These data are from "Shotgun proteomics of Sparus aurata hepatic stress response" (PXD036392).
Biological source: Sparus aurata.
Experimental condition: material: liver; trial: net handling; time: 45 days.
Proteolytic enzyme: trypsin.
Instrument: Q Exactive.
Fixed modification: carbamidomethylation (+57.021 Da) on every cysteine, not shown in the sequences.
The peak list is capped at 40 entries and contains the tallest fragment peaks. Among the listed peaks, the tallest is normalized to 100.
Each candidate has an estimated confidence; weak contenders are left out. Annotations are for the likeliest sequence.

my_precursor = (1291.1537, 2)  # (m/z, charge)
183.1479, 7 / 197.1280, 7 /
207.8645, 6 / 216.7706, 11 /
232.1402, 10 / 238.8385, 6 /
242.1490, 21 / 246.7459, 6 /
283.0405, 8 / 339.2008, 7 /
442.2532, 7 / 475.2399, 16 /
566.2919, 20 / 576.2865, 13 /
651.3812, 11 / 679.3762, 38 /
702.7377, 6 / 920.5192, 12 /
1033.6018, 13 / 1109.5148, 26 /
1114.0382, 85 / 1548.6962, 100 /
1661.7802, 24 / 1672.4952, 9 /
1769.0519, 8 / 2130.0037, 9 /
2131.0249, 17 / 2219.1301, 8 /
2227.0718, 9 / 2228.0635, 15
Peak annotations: 232.1402 = y2 | 475.2399 = y4 | 576.2865 = y5 | 1109.5148 = y9 | 1548.6962 = y13 | 1661.7802 = y14 | 2130.0037 = y19 | 2227.0718 = y20 | 1114.0382 = y20^2 | 242.1490 = b3 | 920.5192 = b10 | 1033.6018 = b11 | 339.2008 = internal GALP | 566.2919 = internal PPSGQV | 2131.0249 = y19 M+1 | 2228.0635 = y20 M+1
What it could be: {"LGALPPSGQVLPNNNPCYITGWGR": 0.90}
Molecular formula: C115H177N33O33S | Theoretical neutral mass: 2580.2907 Da | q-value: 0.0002 | Measured neutral mass: 2580.293 Da